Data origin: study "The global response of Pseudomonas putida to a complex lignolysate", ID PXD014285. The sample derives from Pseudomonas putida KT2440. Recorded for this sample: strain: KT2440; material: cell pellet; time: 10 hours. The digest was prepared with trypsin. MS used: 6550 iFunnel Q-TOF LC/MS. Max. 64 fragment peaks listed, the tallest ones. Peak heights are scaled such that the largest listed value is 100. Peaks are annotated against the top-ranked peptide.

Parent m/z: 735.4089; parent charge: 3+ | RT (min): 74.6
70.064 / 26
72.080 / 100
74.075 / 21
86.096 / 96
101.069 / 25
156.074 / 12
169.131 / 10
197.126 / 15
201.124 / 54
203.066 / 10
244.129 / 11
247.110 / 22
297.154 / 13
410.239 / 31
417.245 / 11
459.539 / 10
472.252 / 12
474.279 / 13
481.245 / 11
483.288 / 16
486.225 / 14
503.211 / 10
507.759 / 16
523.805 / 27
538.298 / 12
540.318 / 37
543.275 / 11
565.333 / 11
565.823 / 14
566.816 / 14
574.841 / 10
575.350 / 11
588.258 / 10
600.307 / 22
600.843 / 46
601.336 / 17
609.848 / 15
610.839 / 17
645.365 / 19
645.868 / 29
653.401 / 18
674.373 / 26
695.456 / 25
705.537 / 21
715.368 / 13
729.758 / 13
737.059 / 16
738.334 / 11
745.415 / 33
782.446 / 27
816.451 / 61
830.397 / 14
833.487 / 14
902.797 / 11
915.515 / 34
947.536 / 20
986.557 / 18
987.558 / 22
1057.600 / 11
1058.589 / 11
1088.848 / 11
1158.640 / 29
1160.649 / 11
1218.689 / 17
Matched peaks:
674.373	y6
745.415	y7 +A
816.451	y8 +A
915.515	y9 +V
986.557	y10 +A
1057.600	y11 +A
1158.640	y12 +T
297.154	b3 +APQ
410.239	b4 +I
833.487	b8
947.536	b9 +N
1218.689	b12 +VTA
1058.589	y21-NH3^2+
244.129	internal-TAA
538.298	internal-PVVQN
70.064	P immonium
72.080	V immonium
86.096	L/I immonium
987.558	y10 iso1
Call: APQIPVVQNVTAAVAADLDALK, 0.99
Chemical formula: C98H166N26O31
Calculated monoisotopic mass: 2203.2212 Da
Mass error: -7.4 ppm
Share of listed intensity explained: 43%
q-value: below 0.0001
Taxon: Pseudomonas putida
Observed mass: 2203.205 Da
Residues the ladder does not order: A1-Q3, P5-Q8, D17-K22